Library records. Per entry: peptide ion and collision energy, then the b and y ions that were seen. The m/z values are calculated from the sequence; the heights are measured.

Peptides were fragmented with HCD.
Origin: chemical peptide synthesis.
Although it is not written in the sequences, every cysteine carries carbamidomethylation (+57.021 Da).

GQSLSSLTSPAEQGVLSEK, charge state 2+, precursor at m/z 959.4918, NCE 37
147.113 (279) [y1] 186.087 (881) [b2] 273.119 (824) [b3] 276.155 (147) [y2] 363.187 (560) [y3]
386.203 (134) [b4] 476.271 (600) [y4] 529.280 (65) [y10 2+] 560.267 (62) [b6] 575.340 (115) [y5]
632.361 (679) [y6] 760.420 (270) [y7] 889.463 (247) [y8] 960.500 (99) [y9] 1057.552 (1000) [y10]
1144.584 (416) [y11] 1245.632 (375) [y12] 1358.716 (103) [y13] 1445.748 (121) [y14] 1532.780 (96) [y15]

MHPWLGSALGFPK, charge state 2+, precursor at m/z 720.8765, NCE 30
147.113 (119) [y1] 244.166 (173) [y2] 269.107 (1000) [b2] 448.255 (29) [y4] 586.827 (177) [y11 2+]
655.356 (36) [y12 2+] 776.430 (152) [y8] 889.514 (166) [y9] 1075.594 (48) [y10] 1172.646 (854) [y11]
1197.587 (30) [b11]

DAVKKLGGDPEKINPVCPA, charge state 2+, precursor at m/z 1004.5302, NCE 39
187.071 (557) [b2] 187.108 (1000) [y2] 286.140 (263) [b3] 347.138 (935) [y3] 414.235 (67) [b4]
542.330 (245) [b5] 543.260 (172) [y5] 619.841 (65) [b12 2+] 655.414 (401) [b6] 676.383 (86) [b13 2+]
733.404 (133) [b14 2+] 769.457 (49) [b8] 884.484 (577) [b9] 1110.579 (111) [b11] 1124.577 (86) [y10]
1465.801 (48) [b14]

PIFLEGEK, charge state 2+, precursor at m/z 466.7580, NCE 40
147.113 (700) [y1] 211.144 (672) [b2] 276.155 (172) [y2] 333.177 (1000) [y3] 358.213 (170) [b3]
462.219 (605) [y4] 575.304 (427) [y5] 722.372 (705) [y6] 835.456 (231) [y7]

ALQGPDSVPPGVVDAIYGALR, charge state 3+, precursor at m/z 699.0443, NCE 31
175.119 (333) [y1] 185.128 (226) [b2] 313.187 (138) [b3] 416.262 (380) [y4] 579.325 (601) [y5]
615.846 (103) [y12 2+] 664.372 (1000) [y13 2+] 692.409 (353) [y6] 763.446 (273) [y7] 768.389 (474) [b8]
863.462 (95) [y17 2+] 878.473 (620) [y8] 977.541 (310) [y9] 1019.516 (143) [b11] 1118.584 (147) [b12]
1230.684 (144) [y12]

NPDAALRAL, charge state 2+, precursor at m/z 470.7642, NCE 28
132.102 (378) [y1] 203.139 (85) [y2] 212.103 (193) [b2] 327.130 (45) [b3] 359.240 (196) [y3]
369.698 (22) [b7 2+] 398.167 (66) [b4] 405.217 (38) [b8 2+] 413.743 (1000) [y8 2+] 469.204 (25) [b5]
472.324 (656) [y4] 543.361 (455) [y5] 614.398 (679) [y6] 729.425 (564) [y7] 738.389 (23) [b7]
809.426 (164) [b8] 826.478 (75) [y8]

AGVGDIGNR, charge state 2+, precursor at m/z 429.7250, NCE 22
129.066 (171) [b2] 175.119 (119) [y1] 228.134 (215) [b3] 346.183 (241) [y3] 365.696 (319) [y7 2+]
394.206 (180) [y8 2+] 400.183 (74) [b5] 459.267 (192) [y4] 513.267 (90) [b6] 574.294 (143) [y5]
631.316 (1000) [y6] 730.384 (86) [y7] 787.406 (62) [y8]

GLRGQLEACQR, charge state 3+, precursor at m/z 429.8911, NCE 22
152.092 (2) [y2 2+] 164.111 (1) [b3 2+] 171.113 (17) [b2] 175.119 (55) [y1] 192.621 (1) [b4 2+]
232.108 (86) [y3 2+] 256.651 (56) [b5 2+] 267.626 (185) [y4 2+] 303.178 (145) [y2] 313.193 (169) [b6 2+]
327.214 (34) [b3] 332.148 (30) [y5 2+] 377.714 (228) [b7 2+] 384.235 (16) [b4] 388.690 (63) [y6 2+]
413.233 (67) [b8 2+] 463.208 (406) [y3] 481.230 (1) [y8 2+] 493.248 (8) [b9 2+] 512.294 (339) [b5]
534.245 (1000) [y4] 559.280 (56) [y9 2+] 615.822 (1) [y10 2+] 625.378 (229) [b6] 663.288 (290) [y5]
754.421 (83) [b7] 776.372 (30) [y6] 825.458 (19) [b8] 985.488 (1) [b9]